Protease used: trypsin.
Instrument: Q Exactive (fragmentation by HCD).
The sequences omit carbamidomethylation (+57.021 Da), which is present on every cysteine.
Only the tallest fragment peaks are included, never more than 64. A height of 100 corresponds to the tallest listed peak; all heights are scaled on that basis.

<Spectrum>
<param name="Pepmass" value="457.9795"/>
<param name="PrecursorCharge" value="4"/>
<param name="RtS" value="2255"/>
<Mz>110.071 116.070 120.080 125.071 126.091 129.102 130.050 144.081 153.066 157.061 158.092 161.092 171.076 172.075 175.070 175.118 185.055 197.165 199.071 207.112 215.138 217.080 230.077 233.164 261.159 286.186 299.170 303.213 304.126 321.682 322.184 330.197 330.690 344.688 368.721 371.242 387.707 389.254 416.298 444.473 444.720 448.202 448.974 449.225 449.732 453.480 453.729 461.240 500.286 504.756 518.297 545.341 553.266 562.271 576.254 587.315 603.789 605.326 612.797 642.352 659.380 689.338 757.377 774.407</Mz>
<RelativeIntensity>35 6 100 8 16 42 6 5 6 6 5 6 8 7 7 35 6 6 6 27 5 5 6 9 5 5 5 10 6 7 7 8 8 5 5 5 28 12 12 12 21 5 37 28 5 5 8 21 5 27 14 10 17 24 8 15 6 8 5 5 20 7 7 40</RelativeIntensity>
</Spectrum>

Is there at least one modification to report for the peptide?
Yes. Modification list: deamidation on N10.

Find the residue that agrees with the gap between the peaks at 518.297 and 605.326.
Between the peaks lies a gap of 87.029, matching serine (S), for which the residue mass is 87.032.

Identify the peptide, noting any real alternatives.
KFLESTDSFN[Deamidated]NELKR
Confidence in the match: 0.99

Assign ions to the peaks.
120.080	imm(F)
158.092	y1-17
175.118	y1
199.071	internal-ES-18
217.080	internal-ES
230.077	internal-N[Deamidated]N
233.164	internal-FL-28
261.159	internal-FL
286.186	y2-17
303.213	y2
321.682	y5-17^2+
330.197	y5^2+
344.688	b6-18^2+
371.242	b3-18
387.707	y6^2+
389.254	b3
416.298	y3
453.480	parent-18^4+
453.729	parent-17^4+
461.240	y7^2+
500.286	b4-18
504.756	y8^2+
518.297	b4
545.341	y4
553.266	y9-18^2+
562.271	y9^2+
587.315	b5-18
603.789	y10-18^2+
605.326	b5
612.797	y10^2+
642.352	y5-17
659.380	y5
689.338	b6-17
757.377	y6-17
774.407	y6

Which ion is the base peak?
m/z 120.080 is imm(F): the immonium ion of phenylalanine.

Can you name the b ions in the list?
b3, b4 and b5.

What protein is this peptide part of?
SWI/SNF-related matrix-associated actin-dependent regulator of chromatin subfamily E member 1 (SMARCE1, Q969G3), residues 258 to 272.

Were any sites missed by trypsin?
Yes, 2: after K1 and K14.